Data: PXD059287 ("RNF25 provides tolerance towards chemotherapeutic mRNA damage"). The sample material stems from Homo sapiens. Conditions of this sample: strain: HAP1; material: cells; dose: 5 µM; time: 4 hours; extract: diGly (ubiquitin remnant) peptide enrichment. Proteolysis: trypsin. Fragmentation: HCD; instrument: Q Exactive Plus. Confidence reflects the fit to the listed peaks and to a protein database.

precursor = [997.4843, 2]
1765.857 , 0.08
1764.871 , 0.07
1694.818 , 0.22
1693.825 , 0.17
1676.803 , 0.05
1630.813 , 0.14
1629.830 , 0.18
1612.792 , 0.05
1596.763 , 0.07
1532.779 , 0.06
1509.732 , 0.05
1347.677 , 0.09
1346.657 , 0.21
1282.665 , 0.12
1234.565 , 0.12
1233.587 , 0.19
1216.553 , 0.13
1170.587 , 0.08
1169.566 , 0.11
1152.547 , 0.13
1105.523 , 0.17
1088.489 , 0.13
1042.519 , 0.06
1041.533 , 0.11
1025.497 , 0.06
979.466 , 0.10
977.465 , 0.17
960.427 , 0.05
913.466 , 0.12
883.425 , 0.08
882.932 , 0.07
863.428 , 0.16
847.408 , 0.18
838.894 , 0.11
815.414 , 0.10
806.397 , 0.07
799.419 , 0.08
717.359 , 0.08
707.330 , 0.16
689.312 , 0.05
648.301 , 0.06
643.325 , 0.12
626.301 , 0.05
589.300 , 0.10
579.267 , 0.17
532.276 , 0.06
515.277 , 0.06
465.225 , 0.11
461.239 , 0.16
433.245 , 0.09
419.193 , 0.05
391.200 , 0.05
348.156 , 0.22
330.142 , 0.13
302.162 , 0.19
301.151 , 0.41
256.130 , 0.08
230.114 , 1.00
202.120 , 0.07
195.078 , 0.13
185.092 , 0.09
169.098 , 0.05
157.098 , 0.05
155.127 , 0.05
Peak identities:
- 155.127: y1 +K[+8.0142]
- 302.162: y2 +M[+15.9949]
- 465.225: y3 +Y
- 579.267: y4 +N
- 707.330: y5 +Q
- 806.397: y6 +V
- 863.428: y7 +G
- 977.465: y8 +N
- 1105.523: y9 +Q
- 1233.587: y10 +Q
- 1346.657: y11 +L
- 1509.732: y12 +Y
- 1596.763: y13 +S
- 1693.825: y14 +P
- 847.408: y14^2+
- 1764.871: y15 +A
- 882.932: y15^2+
- 230.114: b2 +TQ
- 301.151: b3 +A
- 648.301: b6 +PSY
- 799.419: y7-CH4SO
- 913.466: y8-CH4SO
- 960.427: y8-NH3
- 1088.489: y9-NH3
- 1216.553: y10-NH3
- 1282.665: y11-CH4SO
- 1676.803: y14-NH3
- 815.414: y14-CH4SO^2+
- 838.894: y14-NH3^2+
- 202.120: a2
- 157.098: int GV
- 169.098: int AP
- 185.092: int PS
- 256.130: int APS
- 348.156: int PSY
- 419.193: int APSY
- 461.239: int PSYL
- 589.300: int PSYLQ
- 717.359: int PSYLQQ
- 1694.818: y14 13C
Candidate peptides:
* TQAPSYLQQNGVQNYM[+15.9949]K[+8.0142], 0.99
Modified residues: oxidation on M16 and a heavy SILAC label on K17
Molecular formula: C79[13C]6H132N22[15N]2O29S
Calculated mass: 1992.9455 Da
Share of listed intensity explained: 73%
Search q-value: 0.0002
From protein: Cullin-5 (CUL5, Q93034)
Residues: 216-232
Observed mass: 1992.954 Da